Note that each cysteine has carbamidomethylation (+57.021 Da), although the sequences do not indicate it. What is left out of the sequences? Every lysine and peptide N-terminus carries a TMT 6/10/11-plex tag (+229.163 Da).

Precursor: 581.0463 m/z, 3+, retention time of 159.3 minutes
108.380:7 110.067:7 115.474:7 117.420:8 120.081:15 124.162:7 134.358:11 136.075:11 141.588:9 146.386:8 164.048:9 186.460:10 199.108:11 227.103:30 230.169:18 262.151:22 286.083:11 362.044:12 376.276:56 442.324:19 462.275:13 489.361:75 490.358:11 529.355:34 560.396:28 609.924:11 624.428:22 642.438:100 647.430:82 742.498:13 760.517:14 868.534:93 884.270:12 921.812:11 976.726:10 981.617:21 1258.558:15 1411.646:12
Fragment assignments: {"199.108": "int PE-CO", "227.103": "int PE", "230.169": "intact tag", "376.276": "y1", "442.324": "b2", "489.361": "y2", "529.355": "b3", "560.396": "y3", "624.428": "b4-H2O", "642.438": "b4", "647.430": "y4", "742.498": "y5-H2O", "760.517": "y5", "868.534": "b6", "981.617": "b7"}
First choice: LVSIPELLSAIK
Confidence in the match: 99%
Modifications: only the fixed ones
Molecular formula: C76[13C]8H147N15[15N]2O21
Calculated mass: 1740.1167 Da
Intensity explained: 71%
Backbone bonds with an ion: 9 of 11
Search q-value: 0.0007
Measured neutral mass: 1740.117 Da
Order taken from the database: L1-V2, P5-E6

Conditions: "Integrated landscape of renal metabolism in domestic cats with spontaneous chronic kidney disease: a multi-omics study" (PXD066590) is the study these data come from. The biological material was derived from Felis catus. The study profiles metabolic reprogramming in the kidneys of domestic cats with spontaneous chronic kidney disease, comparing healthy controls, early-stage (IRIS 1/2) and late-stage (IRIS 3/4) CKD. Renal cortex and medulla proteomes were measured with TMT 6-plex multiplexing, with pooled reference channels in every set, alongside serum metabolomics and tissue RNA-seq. The sample was digested using trypsin. Run on Orbitrap Fusion Lumos.